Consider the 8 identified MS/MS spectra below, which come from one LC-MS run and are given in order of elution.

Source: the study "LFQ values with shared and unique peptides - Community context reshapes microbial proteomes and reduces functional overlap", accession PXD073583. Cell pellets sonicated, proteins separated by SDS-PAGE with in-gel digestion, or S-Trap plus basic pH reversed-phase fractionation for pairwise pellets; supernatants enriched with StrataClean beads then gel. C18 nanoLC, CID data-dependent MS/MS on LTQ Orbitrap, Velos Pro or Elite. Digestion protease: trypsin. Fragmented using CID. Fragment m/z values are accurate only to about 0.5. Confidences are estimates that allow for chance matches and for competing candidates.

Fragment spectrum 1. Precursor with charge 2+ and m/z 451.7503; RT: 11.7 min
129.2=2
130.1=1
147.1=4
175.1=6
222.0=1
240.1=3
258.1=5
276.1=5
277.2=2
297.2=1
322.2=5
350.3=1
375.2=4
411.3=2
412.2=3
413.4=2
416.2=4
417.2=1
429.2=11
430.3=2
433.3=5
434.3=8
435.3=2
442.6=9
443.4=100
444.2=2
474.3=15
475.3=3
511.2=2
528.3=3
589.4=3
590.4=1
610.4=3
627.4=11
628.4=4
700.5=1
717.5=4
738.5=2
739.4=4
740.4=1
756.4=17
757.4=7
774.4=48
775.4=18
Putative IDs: {"KGQDVVEK": "99%"}
PTMs: none
Precursor error: -0.9 ppm
Backbone bonds with an ion: 7 of 7
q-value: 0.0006
Fragment matches:
y1: 147.1
y2: 276.1
y3: 375.2
y4: 474.3
y5: 589.4
y6: 717.5
y7: 774.4
b4: 429.2
b5: 528.3
b6: 627.4
b7: 756.4
y1-H2O: 129.2
y2-H2O: 258.1
b3-NH3: 297.2
b4-H2O: 411.3
b4-NH3: 412.2
b5-NH3: 511.2
b6-NH3: 610.4
b7-NH3: 739.4
p-H2O(2+): 442.6
b4 13C: 430.3
y4 13C: 475.3
y5 13C: 590.4
b6 13C: 628.4
b7-NH3 13C: 740.4
y7 13C: 775.4

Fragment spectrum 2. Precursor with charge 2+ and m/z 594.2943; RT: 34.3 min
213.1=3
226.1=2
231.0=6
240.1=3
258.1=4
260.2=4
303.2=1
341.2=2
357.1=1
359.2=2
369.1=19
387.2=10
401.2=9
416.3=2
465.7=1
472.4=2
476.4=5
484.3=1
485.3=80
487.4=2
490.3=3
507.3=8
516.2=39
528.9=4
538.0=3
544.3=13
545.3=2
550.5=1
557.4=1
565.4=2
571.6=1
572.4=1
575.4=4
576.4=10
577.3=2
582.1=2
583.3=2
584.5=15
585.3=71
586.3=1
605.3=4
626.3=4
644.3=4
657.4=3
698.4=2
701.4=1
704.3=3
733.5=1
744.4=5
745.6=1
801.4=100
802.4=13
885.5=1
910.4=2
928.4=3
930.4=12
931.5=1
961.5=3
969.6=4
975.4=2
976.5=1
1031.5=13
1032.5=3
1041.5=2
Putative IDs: {"GVTEPVDDDLK": "99%"}
PTMs: none
Precursor error: +1.9 ppm
Backbone bonds with an ion: 8 of 10
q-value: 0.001
Fragment matches:
y2: 260.2
y4: 490.3
y5: 605.3
y6: 704.3
y7: 801.4
y7(2+): 401.2
y8: 930.4
y9: 1031.5
y9(2+): 516.2
b3: 258.1
b4: 387.2
b6: 583.3
b9: 928.4
b10: 1041.5
y9-H2O(2+): 507.3
b3-H2O: 240.1
b4-H2O: 369.1
b9-H2O: 910.4
p-H2O(2+): 585.3
y7 13C: 802.4
y8 13C: 931.5
y9 13C: 1032.5

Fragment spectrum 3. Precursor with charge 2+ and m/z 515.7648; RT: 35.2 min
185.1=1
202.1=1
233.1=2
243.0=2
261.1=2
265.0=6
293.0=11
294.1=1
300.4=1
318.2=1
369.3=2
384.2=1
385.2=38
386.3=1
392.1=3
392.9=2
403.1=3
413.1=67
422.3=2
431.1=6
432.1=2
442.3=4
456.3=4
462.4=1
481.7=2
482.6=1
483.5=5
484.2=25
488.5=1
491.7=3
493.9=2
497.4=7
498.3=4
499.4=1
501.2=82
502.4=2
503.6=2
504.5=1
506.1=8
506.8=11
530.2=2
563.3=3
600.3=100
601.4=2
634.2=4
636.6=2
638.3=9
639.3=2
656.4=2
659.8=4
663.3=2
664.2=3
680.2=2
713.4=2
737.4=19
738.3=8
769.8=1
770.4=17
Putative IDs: {"EMGIVPEGAK": "90%"}
PTMs: none
Precursor error: -1.4 ppm
Backbone bonds with an ion: 3 of 9
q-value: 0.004
Fragment matches:
y5: 501.2
y6: 600.3
y8: 770.4
b2: 261.1
b4: 431.1
b5: 530.2
y5-NH3: 484.2
b4-H2O: 413.1
a4: 403.1
p-H2O(2+): 506.8
b4 13C: 432.1
y5 13C: 502.4
y6 13C: 601.4

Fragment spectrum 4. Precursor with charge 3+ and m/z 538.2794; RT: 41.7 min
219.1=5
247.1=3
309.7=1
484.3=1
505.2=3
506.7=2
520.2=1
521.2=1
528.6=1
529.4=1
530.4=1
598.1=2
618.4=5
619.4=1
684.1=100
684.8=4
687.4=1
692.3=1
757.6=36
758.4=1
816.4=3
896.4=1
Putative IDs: {"VFGDDAYKVPVSSTK": "99%"}
PTMs: none
Precursor error: +1.2 ppm
Backbone bonds with an ion: 5 of 14
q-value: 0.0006
Fragment matches:
y6: 618.4
y11(2+): 598.1
y13(2+): 684.1
y14(2+): 757.6
b2: 247.1
b8: 896.4
a2: 219.1
y6 13C: 619.4

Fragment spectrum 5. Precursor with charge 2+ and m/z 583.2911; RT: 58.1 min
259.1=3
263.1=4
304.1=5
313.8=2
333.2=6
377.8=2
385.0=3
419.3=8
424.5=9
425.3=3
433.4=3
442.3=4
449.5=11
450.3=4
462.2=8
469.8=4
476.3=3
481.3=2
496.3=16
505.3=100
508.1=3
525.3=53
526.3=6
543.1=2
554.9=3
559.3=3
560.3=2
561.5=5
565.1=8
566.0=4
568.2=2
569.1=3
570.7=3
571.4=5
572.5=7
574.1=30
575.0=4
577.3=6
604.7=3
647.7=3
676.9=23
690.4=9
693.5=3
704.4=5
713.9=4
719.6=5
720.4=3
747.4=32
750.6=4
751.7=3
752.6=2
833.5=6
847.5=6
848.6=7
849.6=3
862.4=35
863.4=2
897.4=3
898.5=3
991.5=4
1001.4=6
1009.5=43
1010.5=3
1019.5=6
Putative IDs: {"GVFDGLDESVK": "99%"}
PTMs: none
Precursor error: +1.2 ppm
Backbone bonds with an ion: 8 of 10
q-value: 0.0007
Fragment matches:
y3: 333.2
y4: 462.2
y5: 577.3
y6: 690.4
y7: 747.4
y8: 862.4
y9: 1009.5
y9(2+): 505.3
b3: 304.1
b4: 419.3
b5: 476.3
b7: 704.4
b8: 833.5
b10: 1019.5
y5-H2O: 559.3
y9-H2O(2+): 496.3
b10-H2O: 1001.4
p-H2O(2+): 574.1
y8 13C: 863.4
y9 13C: 1010.5

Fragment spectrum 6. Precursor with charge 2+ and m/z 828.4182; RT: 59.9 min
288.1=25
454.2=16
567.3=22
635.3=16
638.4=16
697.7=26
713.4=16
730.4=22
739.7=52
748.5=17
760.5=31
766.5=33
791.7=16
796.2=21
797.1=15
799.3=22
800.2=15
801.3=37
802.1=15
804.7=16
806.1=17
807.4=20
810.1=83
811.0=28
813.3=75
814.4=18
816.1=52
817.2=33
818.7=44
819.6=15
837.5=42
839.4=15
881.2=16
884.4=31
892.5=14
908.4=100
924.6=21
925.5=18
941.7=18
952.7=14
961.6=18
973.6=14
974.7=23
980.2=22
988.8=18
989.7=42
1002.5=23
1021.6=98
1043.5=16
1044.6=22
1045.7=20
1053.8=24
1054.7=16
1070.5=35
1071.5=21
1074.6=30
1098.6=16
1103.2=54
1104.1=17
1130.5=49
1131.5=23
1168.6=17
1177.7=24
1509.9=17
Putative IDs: {"YSVEGVLAANDYVQK": "90%"}
PTMs: none
Precursor error: +1.0 ppm
Backbone bonds with an ion: 6 of 14
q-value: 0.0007
Fragment matches:
y6: 766.5
y7: 837.5
y8: 908.4
y9: 1021.6
y11: 1177.7
b6: 635.3
b14: 1509.9
b7-H2O: 730.4

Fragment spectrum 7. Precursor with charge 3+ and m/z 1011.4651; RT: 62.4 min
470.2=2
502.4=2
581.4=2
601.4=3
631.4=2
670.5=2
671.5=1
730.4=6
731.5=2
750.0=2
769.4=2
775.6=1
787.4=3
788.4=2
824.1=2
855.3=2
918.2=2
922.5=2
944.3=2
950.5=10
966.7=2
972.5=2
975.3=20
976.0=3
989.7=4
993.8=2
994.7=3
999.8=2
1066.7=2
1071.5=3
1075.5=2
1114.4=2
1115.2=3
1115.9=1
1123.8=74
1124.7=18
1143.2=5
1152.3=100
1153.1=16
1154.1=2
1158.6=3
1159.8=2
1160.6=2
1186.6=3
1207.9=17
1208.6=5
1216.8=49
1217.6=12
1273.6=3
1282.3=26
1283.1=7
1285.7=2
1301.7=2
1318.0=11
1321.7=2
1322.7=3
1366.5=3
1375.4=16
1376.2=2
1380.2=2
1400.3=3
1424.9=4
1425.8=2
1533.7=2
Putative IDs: {"ALVDAMEGPSINSTITMDDGGATDHVAESK": "99%"}
PTMs: none
Precursor error: -0.5 ppm
Backbone bonds with an ion: 13 of 29
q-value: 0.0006
Fragment matches:
y6: 670.5
y11: 1071.5
y12: 1186.6
y15: 1533.7
y19(2+): 975.3
y22(2+): 1123.8
y23(2+): 1152.3
y24(2+): 1216.8
y25(2+): 1282.3
y25(3+): 855.3
y26(2+): 1318.0
y27(2+): 1375.4
y28(2+): 1424.9
y28(3+): 950.5
b6: 601.4
b7: 730.4
b8: 787.4
b28(2+): 1400.3
y23-H2O(2+): 1143.2
y24-H2O(2+) or y24-NH3(2+): 1207.9
y6 13C: 671.5
b7 13C: 731.5
b8 13C: 788.4

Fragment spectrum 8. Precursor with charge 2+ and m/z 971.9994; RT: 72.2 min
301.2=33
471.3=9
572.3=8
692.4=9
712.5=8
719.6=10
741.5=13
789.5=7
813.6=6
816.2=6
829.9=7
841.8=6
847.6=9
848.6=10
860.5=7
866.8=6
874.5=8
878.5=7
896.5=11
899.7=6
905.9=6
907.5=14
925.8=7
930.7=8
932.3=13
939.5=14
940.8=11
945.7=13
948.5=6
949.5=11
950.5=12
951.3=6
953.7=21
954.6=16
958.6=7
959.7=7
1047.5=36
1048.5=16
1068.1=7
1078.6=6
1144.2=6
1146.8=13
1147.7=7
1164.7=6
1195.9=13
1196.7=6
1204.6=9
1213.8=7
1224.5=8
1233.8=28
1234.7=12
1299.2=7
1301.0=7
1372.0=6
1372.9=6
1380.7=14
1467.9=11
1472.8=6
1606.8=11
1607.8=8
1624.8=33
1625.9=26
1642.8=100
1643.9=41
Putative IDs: {"FLSQSFSVAEQFTGIPGK": "99%"}
PTMs: none
Precursor error: +0.3 ppm
Backbone bonds with an ion: 10 of 17
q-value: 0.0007
Fragment matches:
y3: 301.2
y5: 471.3
y6: 572.3
y7: 719.6
y8: 847.6
y10: 1047.5
y11: 1146.8
y12: 1233.8
y13: 1380.7
y14: 1467.9
b8: 896.5
b11: 1224.5
b13: 1472.8
b15: 1642.8
y9-H2O: 958.6
y15-H2O(2+): 789.5
b6-H2O: 692.4
b8-H2O: 878.5
b9-H2O: 949.5
b9-NH3: 950.5
b10-H2O: 1078.6
b15-H2O: 1624.8
a9: 939.5
b9-NH3 13C: 951.3
y10 13C: 1048.5
y11 13C: 1147.7
y12 13C: 1234.7
b15 13C: 1643.9